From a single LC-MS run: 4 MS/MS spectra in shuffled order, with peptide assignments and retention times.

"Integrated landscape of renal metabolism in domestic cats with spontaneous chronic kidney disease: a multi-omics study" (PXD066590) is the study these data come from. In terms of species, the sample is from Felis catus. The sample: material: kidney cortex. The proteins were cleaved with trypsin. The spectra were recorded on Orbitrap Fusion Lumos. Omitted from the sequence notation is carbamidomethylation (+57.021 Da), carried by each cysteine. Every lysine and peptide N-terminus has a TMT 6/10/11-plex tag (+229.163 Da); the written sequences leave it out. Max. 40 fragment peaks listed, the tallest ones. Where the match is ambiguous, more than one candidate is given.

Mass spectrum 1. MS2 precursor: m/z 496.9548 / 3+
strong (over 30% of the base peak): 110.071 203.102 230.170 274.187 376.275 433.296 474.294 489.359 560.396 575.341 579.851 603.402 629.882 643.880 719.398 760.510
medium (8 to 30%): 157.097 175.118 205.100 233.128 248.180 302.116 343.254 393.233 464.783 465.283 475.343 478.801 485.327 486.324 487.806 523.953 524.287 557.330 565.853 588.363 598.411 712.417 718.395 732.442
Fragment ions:
203.102	y2
343.254	b1
474.294	b2
575.341	b3
579.851	b6^2
643.880	b7^2
557.330	b3-18
712.417	internal PEKQ
230.170	whole tag
Matches:
1. LMTPEKQPS (99%)
Eluted at 50.9 min

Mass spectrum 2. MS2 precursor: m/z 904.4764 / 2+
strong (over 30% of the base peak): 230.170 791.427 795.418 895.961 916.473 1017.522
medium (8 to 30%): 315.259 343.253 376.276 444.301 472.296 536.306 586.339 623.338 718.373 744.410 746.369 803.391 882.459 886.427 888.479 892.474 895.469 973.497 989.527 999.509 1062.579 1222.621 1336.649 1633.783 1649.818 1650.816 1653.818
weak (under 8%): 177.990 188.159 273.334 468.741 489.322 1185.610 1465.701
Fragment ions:
376.276	y1
536.306	y2
623.338	y3
791.427	y5
892.474	y6
1062.579	y8
1222.621	y9
1336.649	y10
1465.701	y11
343.253	b1
472.296	b2
586.339	b3
746.369	b4
803.391	b5
916.473	b6
1017.522	b7
1185.610	b9
999.509	b7-18
315.259	a1
444.301	a2
718.373	a4
888.479	a6
989.527	a7
895.469	prec-18^2
895.961	prec-17^2
230.170	whole tag
Matches:
1. LENCGLTPASCK (99%)
Eluted at 60.3 min

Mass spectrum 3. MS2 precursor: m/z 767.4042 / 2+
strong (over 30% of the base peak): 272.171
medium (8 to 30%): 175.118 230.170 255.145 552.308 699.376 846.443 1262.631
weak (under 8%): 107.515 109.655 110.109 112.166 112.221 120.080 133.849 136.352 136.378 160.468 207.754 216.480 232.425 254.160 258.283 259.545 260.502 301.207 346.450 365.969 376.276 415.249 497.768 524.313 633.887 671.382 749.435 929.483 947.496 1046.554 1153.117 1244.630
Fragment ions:
175.118	y1
272.171	y2
301.207	b1
415.249	b2
552.308	b3
699.376	b4
846.443	b5
947.496	b6
1046.554	b7
1262.631	b9
254.160	y2-18
255.145	y2-17
929.483	b6-18
1244.630	b9-18
524.313	a3
671.382	a4
120.080	immonium F
230.170	whole tag
Matches:
1. ANHFFTVTDPR (99%)
Eluted at 47.2 min

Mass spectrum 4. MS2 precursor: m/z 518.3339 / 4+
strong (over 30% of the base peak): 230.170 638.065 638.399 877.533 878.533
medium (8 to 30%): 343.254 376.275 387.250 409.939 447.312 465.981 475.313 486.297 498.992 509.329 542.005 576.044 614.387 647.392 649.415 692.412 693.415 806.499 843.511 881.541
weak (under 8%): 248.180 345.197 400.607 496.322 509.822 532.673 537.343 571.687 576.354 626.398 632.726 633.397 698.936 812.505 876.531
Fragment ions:
376.275	y1
447.312	y2
576.354	y3
647.392	y4
843.511	y6
649.415	y8^2
576.044	y10^3
345.197	b1
387.250	b3^2
409.939	b5^3
475.313	b7^3
498.992	b8^3
812.505	b9^2
542.005	b9^3
230.170	whole tag
Matches:
1. DAKPKPVAEAK (99%)
Eluted at 25.9 min